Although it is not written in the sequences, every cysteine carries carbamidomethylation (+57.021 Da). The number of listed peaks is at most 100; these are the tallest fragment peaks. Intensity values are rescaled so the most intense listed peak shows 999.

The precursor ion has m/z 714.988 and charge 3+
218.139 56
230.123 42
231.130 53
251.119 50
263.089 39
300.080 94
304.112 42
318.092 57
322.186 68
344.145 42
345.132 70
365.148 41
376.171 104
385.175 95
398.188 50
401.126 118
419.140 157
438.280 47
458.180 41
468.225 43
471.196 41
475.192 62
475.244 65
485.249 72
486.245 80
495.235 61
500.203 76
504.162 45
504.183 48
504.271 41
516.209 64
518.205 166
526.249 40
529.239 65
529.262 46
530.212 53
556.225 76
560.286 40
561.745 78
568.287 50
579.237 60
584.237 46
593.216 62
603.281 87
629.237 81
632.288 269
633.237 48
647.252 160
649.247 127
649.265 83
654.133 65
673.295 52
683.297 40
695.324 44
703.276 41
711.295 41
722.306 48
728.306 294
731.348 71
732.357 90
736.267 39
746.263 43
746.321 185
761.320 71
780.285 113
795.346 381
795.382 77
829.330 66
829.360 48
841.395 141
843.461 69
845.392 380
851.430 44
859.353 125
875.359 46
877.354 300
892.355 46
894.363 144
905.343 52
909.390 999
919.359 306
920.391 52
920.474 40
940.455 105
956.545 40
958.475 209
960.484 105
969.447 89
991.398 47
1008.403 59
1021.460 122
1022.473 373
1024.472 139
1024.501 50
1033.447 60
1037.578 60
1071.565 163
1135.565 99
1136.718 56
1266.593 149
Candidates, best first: {"DLDSDTVMMLINYM[Oxidation]YFR": "99%"}
Molecular formula: C94H143N21O30S3
Monoisotopic mass: 2141.9472 Da
Share of listed intensity explained: 50%
Bond coverage: 11 of 16
Order not shown by the fragments: D1-D3, S4-T6, F16-R17
Annotation:
ion	m/z
int(DSD-H2O)	300.080
int(SDT)	304.112
int(DSD)	318.092
y2	322.186
b3	344.145
int(MML)	376.171
int(DSDT)	419.140
y3-NH3	468.225
y3	485.249
y8++	568.287
b6-H2O	629.237
y4	632.288
b6	647.252
b7-H2O	728.306
y5-CH4SO	731.348
b7	746.321
y5	795.346
y6-CH4SO	845.392
b8-H2O	859.353
b8	877.354
y6-NH3	892.355
y6	909.390
y7-CH4SO	958.475
b9	1008.403
y7	1022.473
y8-CH4SO	1071.565
y8	1135.565
y9	1266.593

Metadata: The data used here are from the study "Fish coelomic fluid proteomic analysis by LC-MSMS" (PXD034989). Protease used: trypsin. The measurements were made on timsTOF Pro.